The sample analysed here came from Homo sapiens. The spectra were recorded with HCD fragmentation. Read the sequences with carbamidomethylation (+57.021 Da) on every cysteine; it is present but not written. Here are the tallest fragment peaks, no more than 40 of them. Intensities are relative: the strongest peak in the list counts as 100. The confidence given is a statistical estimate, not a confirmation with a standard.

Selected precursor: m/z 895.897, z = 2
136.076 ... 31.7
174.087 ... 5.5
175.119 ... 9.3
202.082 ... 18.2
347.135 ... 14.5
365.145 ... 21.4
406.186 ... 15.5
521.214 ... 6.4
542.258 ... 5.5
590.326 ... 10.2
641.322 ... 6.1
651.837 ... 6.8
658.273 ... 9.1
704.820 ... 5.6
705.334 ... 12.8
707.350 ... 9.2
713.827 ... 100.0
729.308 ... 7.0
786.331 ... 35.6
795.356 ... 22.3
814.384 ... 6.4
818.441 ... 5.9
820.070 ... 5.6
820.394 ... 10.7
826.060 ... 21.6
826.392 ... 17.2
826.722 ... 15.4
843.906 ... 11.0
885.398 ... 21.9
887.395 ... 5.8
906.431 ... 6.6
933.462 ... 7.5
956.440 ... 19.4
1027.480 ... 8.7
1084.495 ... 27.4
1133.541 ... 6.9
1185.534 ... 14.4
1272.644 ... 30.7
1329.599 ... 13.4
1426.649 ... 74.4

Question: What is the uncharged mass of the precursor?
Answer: Applying (m/z − 1.00728) × 2 yields 1789.779 Da.

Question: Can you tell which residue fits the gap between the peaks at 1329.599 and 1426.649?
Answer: Taking the difference yields 97.050, in agreement with proline (P), residue mass 97.053.

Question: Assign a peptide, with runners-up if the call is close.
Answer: NSYPGSTGAAVGAHDACR
Conf.: almost certain

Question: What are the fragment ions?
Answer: y1+ at 175.119, y3+ at 406.186, y4+ at 521.214, y5+ at 658.273, y6+ at 729.308, y7+ at 786.331, y8+ at 885.398, y9+ at 956.440, y10+ at 1027.480, y11+ at 1084.495, y12+ at 1185.534, y14+ at 1329.599, y15+ at 1426.649, y15++ at 713.827, y16++ at 795.356, b2+ at 202.082, b3+ at 365.145, y15-H2O++ at 704.820, b3-H2O+ at 347.135, a2+ at 174.087, imm(Y) at 136.076

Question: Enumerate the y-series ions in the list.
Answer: y1, y3, y4, y5, y6, y7, y8, y9, y10, y11, y12, y14, y15 and y16.

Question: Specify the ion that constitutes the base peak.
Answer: The peak at m/z 713.827 is y15++: the last 15 residues (PGSTGAAVGAHDACR), charge 2+.

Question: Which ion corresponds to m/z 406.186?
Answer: m/z 406.186 represents y3+, namely the last 3 residues (ACR), charge 1+.

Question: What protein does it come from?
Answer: Afadin (AFDN, P55196), residues 1748 to 1765.